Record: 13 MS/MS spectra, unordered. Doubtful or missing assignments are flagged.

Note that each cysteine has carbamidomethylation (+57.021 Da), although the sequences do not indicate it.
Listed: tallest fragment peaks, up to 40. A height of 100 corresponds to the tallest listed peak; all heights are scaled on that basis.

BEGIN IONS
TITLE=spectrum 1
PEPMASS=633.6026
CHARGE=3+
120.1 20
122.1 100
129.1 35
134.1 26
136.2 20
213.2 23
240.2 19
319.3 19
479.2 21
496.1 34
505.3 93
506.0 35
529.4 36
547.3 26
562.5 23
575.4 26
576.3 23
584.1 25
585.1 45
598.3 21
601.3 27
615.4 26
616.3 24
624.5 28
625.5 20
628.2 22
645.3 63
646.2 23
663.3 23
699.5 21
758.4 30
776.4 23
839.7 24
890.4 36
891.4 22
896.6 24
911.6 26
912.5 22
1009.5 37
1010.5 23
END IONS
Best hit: S[Phospho]HSSPSLNPDTS[Phospho]PITAK
Probability correct: 35%
Close rivals: SHSS[Phospho]PSLNPDTS[Phospho]PITAK (30%); S[Phospho]HSSPSLNPDT[Phospho]SPITAK (15%); SHSS[Phospho]PSLNPDT[Phospho]SPITAK (10%)
Same sequence; the site is what is uncertain.
Observed mass: 1897.786 Da
Fragment assignments for the first candidate:
y3 +TAK 319.3
y5 +PI 529.4
y9 1009.5
y9^2+ 505.3
y10^2+ +N 562.5
b4 479.2
b6 +PS 663.3
b7 +L 776.4
b8 +N 890.4
y1-18 129.1
y7-98 699.5
y9-98 911.6
b6-18 645.3
b7-18 758.4
precursor-98^3+ 601.3
b6-18 iso1 646.2
b8 iso1 891.4
y9 iso1 1010.5

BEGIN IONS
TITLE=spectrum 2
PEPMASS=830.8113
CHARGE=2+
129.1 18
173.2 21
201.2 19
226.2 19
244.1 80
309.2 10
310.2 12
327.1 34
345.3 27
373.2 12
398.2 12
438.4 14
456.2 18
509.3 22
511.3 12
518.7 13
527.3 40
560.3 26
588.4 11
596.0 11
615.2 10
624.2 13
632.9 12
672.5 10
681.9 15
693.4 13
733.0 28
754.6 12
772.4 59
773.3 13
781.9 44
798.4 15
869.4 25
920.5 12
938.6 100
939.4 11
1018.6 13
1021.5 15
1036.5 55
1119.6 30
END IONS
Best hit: AEDGAT[Phospho]PS[Phospho]PSNETPK
Probability correct: 95%
Modified residues: phosphorylation on T6 and phosphorylation on S8 | Observed mass: 1659.608 Da
Fragment assignments:
y2 +PK 244.1
y3 +T 345.3
y5 +NE 588.4
y7 +PS 772.4
y8 +S[Phospho] 939.4
y9 +P 1036.5
y9^2+ 518.7
b2 +AE 201.2
b4 +DG 373.2
y1-18 129.1
y2-18 226.2
y4-18 456.2
y9-98 938.6
y10-98 1119.6
y10-98^2+ 560.3
y11-98^2+ 596.0
y13-98^2+ 681.9
b6-98 527.3
a2 173.2
precursor-98^2+ 781.9
y7 iso1 773.3

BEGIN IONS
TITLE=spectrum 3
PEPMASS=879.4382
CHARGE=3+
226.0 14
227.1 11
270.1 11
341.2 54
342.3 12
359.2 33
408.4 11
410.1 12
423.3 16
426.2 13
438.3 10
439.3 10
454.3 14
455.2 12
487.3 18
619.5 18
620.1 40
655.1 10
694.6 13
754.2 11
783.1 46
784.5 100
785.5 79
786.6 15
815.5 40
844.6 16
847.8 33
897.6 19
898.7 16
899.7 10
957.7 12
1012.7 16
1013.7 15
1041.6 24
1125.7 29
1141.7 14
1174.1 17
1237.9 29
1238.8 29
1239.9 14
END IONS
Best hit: unidentified
Observed mass: 2635.293 Da

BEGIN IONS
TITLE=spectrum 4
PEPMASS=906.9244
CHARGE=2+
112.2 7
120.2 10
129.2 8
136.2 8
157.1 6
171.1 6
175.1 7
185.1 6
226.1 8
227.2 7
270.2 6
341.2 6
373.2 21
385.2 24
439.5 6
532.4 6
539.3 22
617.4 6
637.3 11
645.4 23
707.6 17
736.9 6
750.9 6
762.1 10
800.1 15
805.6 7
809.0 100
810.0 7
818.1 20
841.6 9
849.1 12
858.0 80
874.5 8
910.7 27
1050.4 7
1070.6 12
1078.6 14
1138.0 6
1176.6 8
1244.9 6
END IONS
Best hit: RIDFIPVS[Phospho]PAPS[Phospho]PTR
Probability correct: 98%
Modified residues: phosphorylation on S8 and phosphorylation on S12 | Observed mass: 1811.834 Da
Fragment assignments:
y1 +R 175.1
y3 +PT 373.2
y5 +PS[Phospho] 637.3
b2 +RI 270.2
b3 +D 385.2
b4 +F 532.4
b5 +I 645.4
b7 +PV 841.6
b10 +S[Phospho]PA 1176.6
y1-18 157.1
y5-98 539.3
y8-98 874.5
y10-98 1070.6
b10-98 1078.6
a1 129.2
a5 617.4
precursor-98^2+ 858.0
immonium F 120.2

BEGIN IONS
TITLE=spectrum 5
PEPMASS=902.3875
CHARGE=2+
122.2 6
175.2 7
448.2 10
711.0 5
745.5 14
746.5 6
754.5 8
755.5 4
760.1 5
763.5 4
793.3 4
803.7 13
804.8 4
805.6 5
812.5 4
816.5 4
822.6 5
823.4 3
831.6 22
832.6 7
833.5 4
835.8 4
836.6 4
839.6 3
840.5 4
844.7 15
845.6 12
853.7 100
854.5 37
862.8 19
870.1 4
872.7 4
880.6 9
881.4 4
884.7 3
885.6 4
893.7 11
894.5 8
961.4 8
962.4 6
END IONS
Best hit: TPSPESHRS[Phospho]PAEGSER
Probability correct: 35%
Close rivals: TPSPES[Phospho]HRSPAEGSER (20%); TPS[Phospho]PESHRSPAEGSER (15%); T[Phospho]PSPESHRSPAEGSER (15%)
Same sequence; the site is what is uncertain.
Observed mass: 1802.760 Da
Fragment assignments for the first candidate:
y1 +R 175.2
y4 +GSE 448.2
y7 +PAE 745.5
y13^2+ 760.1
y14^2+ +S 803.7
y13-98^2+ 711.0
y14-98^2+ 754.5
b9-98 961.4
precursor-98^2+ 853.7
precursor-18^2+ 893.7
y7 iso1 746.5
b9-98 iso1 962.4

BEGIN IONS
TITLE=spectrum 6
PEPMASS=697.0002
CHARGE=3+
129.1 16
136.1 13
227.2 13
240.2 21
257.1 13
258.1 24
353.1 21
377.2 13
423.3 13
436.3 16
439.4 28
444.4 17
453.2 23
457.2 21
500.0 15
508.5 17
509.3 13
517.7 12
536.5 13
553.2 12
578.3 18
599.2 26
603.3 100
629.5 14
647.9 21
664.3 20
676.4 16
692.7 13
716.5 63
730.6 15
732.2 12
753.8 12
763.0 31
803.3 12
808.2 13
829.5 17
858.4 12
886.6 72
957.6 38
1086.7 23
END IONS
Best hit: QQLSPS[Phospho]PGQEAGILPETEK
Probability correct: 70%
Close rivals: QQLS[Phospho]PSPGQEAGILPETEK (30%)
Same sequence; the site is what is uncertain.
Observed mass: 2087.979 Da
Fragment assignments for the first candidate:
y3 +TEK 377.2
y5 +PE 603.3
y6 +L 716.5
y7 +I 829.5
y8 +G 886.6
y9 +A 957.6
y10 +E 1086.7
b2 +QQ 257.1
b4 +LS 457.2
b2-17 240.2
b4-18 439.4
b9-98^2+ 453.2
b16-98^2+ or y15-18^2+ 808.2
b8-17 or b17-98^2+ 858.4

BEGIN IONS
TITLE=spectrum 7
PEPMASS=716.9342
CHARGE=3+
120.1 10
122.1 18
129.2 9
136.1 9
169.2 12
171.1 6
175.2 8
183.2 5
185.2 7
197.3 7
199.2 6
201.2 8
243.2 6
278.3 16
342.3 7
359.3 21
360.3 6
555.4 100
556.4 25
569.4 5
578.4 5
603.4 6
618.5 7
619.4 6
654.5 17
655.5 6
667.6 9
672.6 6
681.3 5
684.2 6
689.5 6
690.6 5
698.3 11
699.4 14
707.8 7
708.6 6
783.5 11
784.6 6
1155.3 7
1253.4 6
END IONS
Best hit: unidentified
Observed mass: 2147.781 Da

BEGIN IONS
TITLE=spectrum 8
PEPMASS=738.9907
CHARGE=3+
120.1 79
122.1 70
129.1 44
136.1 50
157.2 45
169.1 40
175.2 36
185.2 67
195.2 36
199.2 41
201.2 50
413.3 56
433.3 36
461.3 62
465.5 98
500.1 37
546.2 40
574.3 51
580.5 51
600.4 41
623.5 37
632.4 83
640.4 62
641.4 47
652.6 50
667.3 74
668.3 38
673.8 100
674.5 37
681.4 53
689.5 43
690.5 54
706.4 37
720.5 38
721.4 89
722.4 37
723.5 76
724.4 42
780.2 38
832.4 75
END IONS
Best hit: none found
Observed mass: 2213.950 Da

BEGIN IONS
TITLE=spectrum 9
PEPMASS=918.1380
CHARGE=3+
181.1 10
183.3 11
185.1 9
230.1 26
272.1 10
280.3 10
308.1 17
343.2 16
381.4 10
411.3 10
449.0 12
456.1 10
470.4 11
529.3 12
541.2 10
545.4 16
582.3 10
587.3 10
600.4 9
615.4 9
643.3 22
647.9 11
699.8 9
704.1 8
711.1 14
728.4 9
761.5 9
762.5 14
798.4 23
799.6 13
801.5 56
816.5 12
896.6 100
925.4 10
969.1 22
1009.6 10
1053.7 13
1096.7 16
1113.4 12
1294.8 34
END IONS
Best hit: TQLWASEPGT[Phospho]PPLPTSLPSQNPILK
Probability correct: 90%
Close rivals: TQLWAS[Phospho]EPGTPPLPTSLPSQNPILK (10%)
Same sequence; the site is what is uncertain.
Modified residues: phosphorylation on T10 | Observed mass: 2751.392 Da
Fragment assignments for the first candidate:
y4 470.4
y8 896.6
y8^2+ 449.0
y9 +L 1009.6
y10 +S 1096.7
y12 +PT 1294.8
y12^2+ 647.9
y15^2+ +PPL 801.5
y18^2+ +PGT[Phospho] 969.1
b2 +TQ 230.1
b3 +L 343.2
b4 +W 529.3
b5 +A 600.4
b7 +SE 816.5
b5-18 582.3
b7-18 798.4

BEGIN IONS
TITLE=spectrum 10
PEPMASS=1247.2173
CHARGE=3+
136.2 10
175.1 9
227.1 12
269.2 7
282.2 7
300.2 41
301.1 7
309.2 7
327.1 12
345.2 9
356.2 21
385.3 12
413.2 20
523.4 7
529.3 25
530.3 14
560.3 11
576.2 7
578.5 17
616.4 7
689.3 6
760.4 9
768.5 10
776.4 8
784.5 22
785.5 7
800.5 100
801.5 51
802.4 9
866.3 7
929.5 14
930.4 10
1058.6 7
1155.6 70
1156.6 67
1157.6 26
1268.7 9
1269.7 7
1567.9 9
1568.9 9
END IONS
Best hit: unassigned
Observed mass: 3738.630 Da

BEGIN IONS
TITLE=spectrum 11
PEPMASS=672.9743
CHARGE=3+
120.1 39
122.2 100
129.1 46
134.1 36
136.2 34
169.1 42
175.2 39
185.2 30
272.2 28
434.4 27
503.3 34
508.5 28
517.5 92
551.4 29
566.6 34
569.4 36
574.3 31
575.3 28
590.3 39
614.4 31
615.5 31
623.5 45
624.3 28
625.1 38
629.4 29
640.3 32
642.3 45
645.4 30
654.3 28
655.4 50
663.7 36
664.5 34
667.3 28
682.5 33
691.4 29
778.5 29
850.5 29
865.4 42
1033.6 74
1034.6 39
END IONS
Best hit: not identified
Observed mass: 2015.901 Da

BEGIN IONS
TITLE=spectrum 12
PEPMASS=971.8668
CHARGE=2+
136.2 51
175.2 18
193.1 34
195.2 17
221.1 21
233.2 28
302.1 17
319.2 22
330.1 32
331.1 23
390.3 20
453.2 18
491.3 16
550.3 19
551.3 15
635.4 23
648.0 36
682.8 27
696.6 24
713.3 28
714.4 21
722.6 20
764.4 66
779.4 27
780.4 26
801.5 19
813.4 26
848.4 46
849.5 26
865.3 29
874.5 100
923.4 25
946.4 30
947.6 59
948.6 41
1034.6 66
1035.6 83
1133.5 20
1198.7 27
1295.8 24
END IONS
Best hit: GYYS[Phospho]PYSVS[Phospho]GSGSTAGSR
Probability correct: 95%
Modified residues: phosphorylation on S4 and phosphorylation on S9 | Observed mass: 1941.719 Da
Fragment assignments:
y1 +R 175.2
y3 +GS 319.2
y4 +A 390.3
y5 +T 491.3
y7 +GS 635.4
y8 +S 722.6
y9 +G 779.4
y10 +S[Phospho] 946.4
b2 +GY 221.1
y3-17 302.1
y10-98 848.4
y11-98 947.6
y12-98 1034.6
b4-98 453.2
b5-98 550.3
b6-98 713.3
a2 193.1
immonium Y 136.2
y10-98 iso1 849.5
y11-98 iso1 948.6

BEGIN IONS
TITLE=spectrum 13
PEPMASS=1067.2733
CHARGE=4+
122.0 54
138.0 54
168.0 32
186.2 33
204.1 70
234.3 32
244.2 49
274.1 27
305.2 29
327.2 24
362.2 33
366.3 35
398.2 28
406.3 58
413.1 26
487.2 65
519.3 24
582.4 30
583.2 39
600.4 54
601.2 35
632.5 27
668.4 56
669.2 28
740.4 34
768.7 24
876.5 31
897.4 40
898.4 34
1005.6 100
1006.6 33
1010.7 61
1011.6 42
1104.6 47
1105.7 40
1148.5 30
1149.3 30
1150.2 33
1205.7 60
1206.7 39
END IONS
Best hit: unassigned
Observed mass: 4265.064 Da

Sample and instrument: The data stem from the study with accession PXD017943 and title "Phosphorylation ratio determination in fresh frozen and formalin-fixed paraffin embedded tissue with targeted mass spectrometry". Organism: Homo sapiens. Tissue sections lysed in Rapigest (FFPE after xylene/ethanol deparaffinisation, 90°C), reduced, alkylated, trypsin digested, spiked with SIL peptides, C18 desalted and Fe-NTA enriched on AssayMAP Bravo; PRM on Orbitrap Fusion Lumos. Spectrometer: Orbitrap Fusion Lumos. Fragment masses are of low resolution, good to about 0.5 m/z.